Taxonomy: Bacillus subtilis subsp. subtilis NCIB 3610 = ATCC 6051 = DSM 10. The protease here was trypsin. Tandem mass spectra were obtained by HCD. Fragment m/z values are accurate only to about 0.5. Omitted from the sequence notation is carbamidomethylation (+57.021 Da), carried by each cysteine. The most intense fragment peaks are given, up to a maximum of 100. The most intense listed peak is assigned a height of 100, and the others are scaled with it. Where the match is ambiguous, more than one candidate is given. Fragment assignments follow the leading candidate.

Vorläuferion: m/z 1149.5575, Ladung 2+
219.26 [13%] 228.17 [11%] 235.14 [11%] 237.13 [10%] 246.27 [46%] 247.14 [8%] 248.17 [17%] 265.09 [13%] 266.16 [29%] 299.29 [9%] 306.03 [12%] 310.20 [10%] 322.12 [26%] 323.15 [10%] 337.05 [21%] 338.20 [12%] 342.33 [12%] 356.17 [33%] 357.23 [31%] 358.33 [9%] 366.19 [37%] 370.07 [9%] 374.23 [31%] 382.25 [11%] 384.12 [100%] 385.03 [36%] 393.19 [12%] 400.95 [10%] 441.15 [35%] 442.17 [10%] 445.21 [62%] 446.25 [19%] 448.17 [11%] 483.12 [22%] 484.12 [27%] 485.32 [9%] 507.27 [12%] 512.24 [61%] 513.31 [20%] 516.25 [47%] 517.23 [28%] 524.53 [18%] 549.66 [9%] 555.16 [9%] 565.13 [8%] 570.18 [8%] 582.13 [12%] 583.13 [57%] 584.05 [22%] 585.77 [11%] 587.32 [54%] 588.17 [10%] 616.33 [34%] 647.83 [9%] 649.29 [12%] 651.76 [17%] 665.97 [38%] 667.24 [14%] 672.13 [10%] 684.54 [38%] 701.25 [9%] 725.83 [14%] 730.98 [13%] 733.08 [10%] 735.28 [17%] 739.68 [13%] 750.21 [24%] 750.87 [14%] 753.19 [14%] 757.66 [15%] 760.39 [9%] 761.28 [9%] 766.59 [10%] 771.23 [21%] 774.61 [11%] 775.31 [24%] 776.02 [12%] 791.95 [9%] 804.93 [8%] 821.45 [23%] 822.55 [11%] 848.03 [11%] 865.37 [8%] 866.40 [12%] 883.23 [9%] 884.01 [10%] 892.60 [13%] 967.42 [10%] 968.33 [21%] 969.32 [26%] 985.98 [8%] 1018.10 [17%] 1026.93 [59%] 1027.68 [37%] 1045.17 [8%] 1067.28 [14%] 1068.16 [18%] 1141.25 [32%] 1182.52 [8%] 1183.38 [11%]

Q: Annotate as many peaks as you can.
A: 246.27 y2; 374.23 y3; 445.21 y4; 516.25 y5; 587.32 y6; 821.45 y8; 968.33 y9; 1182.52 y11; 684.54 y13^2; 247.14 b2; 384.12 b3; 441.15 b4; 512.24 b5; 583.13 b6; 771.23 b8; 616.33 b12^2; 665.97 b13^2; 228.17 y2-H2O; 366.19 b3-H2O; 356.17 a3; 1026.93 y20^2 or b20^2; 385.03 b3+i; 442.17 b4+i; 446.25 y4+i; 513.31 b5+i; 584.05 b6+i; 588.17 y6+i; 822.55 y8+i

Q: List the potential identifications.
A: FVHGAATSCNADVFAYAAAQVK
Probability: 99%
Other contenders: nothing close

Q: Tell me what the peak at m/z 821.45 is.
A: m/z 821.45 represents y8, namely the last 8 residues (AYAAAQVK), charge 1+.